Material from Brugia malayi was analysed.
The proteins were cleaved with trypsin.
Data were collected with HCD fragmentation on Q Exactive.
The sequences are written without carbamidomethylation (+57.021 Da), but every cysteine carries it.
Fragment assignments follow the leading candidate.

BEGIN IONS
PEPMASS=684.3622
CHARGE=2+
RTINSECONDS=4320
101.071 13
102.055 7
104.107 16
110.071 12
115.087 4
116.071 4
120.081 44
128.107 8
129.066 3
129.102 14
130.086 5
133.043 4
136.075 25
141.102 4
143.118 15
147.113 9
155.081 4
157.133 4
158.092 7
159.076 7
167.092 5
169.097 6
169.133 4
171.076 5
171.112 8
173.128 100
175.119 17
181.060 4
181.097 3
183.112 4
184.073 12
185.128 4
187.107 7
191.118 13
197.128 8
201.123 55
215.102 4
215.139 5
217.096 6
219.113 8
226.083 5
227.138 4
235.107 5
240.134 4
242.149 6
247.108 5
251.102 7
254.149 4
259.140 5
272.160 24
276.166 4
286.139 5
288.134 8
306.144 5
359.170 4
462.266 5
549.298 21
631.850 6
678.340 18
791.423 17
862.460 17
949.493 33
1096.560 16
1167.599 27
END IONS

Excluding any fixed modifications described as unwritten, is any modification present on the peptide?
Modifications to report: none.

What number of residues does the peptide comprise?
13 amino acid residues.

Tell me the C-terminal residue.
Arginine (R).

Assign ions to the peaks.
175.119 -> y1 +R, 276.166 -> y2 +T, 462.266 -> y4 +SV, 549.298 -> y5 +S, 678.340 -> y6 +E, 791.423 -> y7 +L, 862.460 -> y8 +A, 949.493 -> y9 +S, 1096.560 -> y10 +F, 1167.599 -> y11 +A, 201.123 -> b2 +TV, 272.160 -> b3 +A, 158.092 -> y1-NH3, 259.140 -> y2-NH3, 183.112 -> b2-H2O, 254.149 -> b3-H2O, 173.128 -> a2, 143.118 -> int(VA-CO), 157.133 -> int(AL-CO), 159.076 -> int(SA), 169.097 -> int(SV-H2O), 171.112 -> int(VA), 185.128 -> int(AL), 187.107 -> int(SV), 191.118 -> int(AF-CO), 217.096 -> int(FS-H2O), 219.113 -> int(AF), 235.107 -> int(FS), 288.134 -> int(AFS-H2O), 306.144 -> int(AFS), 102.055 -> imm E, 120.081 -> imm F

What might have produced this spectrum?
TVAFSALESSVTR, probability 99%

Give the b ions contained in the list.
b2 and b3.

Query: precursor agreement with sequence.
Calculation gives m/z 684.3619, hence an error of +0.4 ppm.

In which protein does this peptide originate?
Mitochondria bc1 complex core subunit 1 (Q75PZ4), residues 393 to 405; the same sequence is also encoded elsewhere (other genes: 1).

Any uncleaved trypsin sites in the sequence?
No missed sites.